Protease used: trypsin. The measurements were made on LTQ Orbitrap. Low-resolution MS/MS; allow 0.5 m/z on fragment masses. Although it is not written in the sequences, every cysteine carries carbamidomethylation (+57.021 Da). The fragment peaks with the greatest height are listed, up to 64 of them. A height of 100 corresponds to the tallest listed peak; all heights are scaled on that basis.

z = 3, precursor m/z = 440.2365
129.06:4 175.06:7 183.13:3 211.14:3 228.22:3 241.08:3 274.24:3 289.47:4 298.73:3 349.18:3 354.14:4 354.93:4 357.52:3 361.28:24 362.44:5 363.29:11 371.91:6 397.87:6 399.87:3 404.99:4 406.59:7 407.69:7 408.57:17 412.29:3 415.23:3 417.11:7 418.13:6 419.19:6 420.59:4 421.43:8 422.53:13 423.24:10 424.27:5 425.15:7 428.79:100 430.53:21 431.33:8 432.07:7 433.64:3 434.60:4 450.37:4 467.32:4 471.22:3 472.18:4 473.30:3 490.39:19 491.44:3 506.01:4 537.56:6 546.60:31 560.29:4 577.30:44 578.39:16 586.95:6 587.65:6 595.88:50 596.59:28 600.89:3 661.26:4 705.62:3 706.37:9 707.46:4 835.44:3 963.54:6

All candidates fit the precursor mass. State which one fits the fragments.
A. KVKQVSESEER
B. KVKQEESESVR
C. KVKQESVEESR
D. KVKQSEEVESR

KVKQEESESVR, listed as B. Matched ions (b and y): 9 for A, 16 for B, 10 for C and 9 for D.

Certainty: 0.99
Peak assignments: 175.06 (y1), 211.14 (b2-NH3), 228.22 (b2), 274.24 (y2), 361.28 (y3), 362.44 (y3 iso1), 371.91 (b6++), 415.23 (b7++), 467.32 (b4-NH3), 490.39 (y4), 491.44 (y4 iso1), 546.60 (y9++), 577.30 (y5), 578.39 (y5 iso1), 595.88 (y10++), 706.37 (y6), 707.46 (y6 iso1), 835.44 (y7), 963.54 (y8)